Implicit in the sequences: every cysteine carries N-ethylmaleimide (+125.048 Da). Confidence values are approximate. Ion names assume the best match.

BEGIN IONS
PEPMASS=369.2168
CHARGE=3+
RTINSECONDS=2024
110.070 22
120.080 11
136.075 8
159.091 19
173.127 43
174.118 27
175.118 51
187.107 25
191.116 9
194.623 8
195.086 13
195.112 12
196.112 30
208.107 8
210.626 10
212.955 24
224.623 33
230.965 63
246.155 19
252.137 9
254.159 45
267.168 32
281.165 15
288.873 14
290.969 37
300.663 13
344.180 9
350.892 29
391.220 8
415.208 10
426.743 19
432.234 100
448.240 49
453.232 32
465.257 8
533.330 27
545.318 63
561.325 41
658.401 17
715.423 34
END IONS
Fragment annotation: 175.12 y(1) +R | 246.16 y(2) +A | 432.23 y(3) +W | 545.32 y(4) +I | 658.40 y(5) +L | 715.42 y(6) +G | 426.74 y(7)(2+) +H | 254.16 b(2) +RP | 391.22 b(3) +H | 196.11 b(3)(2+) | 448.24 b(4) +G | 224.62 b(4)(2+) | 561.33 b(5) +L | 281.17 b(5)(2+) | 415.21 y(3)-17 | 208.11 y(3)-17(2+) | 187.11 b(3)-18(2+) | 533.33 a(5) | 195.09 internal HG | 110.07 Imm-H | 159.09 Imm-W
Plausible peptides:
1. RPHGLIWAR | very high, 99%
Modifications: none
Molecular formula: C51H80N18O10
Calculated monoisotopic mass: 1104.6305 Da
Error: -1.7 ppm
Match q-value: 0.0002
Neutral mass: 1104.629 Da
Residues the ladder does not order: R1-P2

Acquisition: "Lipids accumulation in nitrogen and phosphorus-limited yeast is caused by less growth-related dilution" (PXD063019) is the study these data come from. Species in the dataset: Yarrowia lipolytica and Rhodotorula toruloides. Experimental condition: strain: IFO0880; material: cells; method: label-free data-dependent acquisition, Orbitrap Fusion Lumos. Enzymatic digestion was performed using trypsin. Tandem mass spectra were obtained by HCD.